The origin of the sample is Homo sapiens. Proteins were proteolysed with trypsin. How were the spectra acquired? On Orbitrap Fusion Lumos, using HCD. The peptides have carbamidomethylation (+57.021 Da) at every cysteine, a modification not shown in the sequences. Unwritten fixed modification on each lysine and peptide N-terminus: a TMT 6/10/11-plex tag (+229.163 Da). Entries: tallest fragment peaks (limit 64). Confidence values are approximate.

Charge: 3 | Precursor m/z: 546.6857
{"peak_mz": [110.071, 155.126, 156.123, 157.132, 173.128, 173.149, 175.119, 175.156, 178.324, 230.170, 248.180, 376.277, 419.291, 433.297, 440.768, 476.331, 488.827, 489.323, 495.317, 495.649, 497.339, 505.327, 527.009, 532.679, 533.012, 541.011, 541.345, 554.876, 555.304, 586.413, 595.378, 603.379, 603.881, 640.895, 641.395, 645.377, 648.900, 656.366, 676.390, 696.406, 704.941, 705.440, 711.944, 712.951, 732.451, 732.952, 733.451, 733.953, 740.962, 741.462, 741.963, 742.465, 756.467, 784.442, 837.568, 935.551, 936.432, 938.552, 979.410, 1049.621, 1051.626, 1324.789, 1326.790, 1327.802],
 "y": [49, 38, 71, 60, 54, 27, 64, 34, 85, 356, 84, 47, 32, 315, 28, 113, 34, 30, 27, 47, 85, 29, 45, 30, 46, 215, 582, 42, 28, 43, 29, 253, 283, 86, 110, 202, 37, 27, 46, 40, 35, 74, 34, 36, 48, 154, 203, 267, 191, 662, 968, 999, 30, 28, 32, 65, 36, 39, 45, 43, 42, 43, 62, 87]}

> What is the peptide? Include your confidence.
LKHRPDGK (99%)

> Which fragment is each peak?
y1 376.277
y2 433.297
y4 645.377
y6 938.552
b3 837.568
b3²⁺ 419.291
b4²⁺ 497.339
b6²⁺ 603.379
y5-NH3 784.442
b4-NH3²⁺ 488.827
precursor-NH3³⁺ 541.011
immonium H 110.071
tag ion 230.170
b6²⁺+i 603.881

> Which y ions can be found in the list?
y1, y2, y4 and y6.

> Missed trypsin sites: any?
The number of missed sites is 1: after K2.

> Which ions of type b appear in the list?
b3, b4 and b6.

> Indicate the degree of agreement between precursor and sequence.
Computed m/z 546.6855, giving +0.4 ppm error.